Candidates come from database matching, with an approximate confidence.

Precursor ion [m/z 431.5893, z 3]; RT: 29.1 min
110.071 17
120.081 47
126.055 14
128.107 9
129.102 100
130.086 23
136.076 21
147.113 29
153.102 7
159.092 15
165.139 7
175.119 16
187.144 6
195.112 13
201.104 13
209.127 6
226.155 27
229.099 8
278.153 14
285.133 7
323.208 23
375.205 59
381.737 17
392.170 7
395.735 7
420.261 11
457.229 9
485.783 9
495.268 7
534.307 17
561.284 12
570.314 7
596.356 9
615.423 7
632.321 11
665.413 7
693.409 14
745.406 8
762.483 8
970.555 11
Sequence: KPPPKIAWPMK (99%)
Modified residues: none | Formula: C63H101N15O12S | Monoisotopic mass: 1291.7475 Da | Mass error: -1.1 ppm | Matched intensity: 67% | Precursor neutral mass: 1291.746 Da | Residues the ladder does not order: K1-P2
Peak identities: y1-H2O+ 129.102 | y1-NH3+ 130.086 | y1+ 147.113 | b3-H2O++ 153.102 | W immonium 159.092 | int PP 195.112 | int PM-CO 201.104 | b2-NH3+ 209.127 | b2+ 226.155 | int PM 229.099 | y2+ 278.153 | b3+ 323.208 | y3+ 375.205 | b4+ 420.261 | y8++ 485.783 | y9++ 534.307 | y4+ 561.284 | int PKIAW 596.356 | y5+ 632.321 | int PPKIAW 693.409 | y6+ 745.406 | y8+ 970.555

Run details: Sample conditions: run type: standard. The data were collected using HCD fragmentation. No biological sample was used; the peptides were synthesised.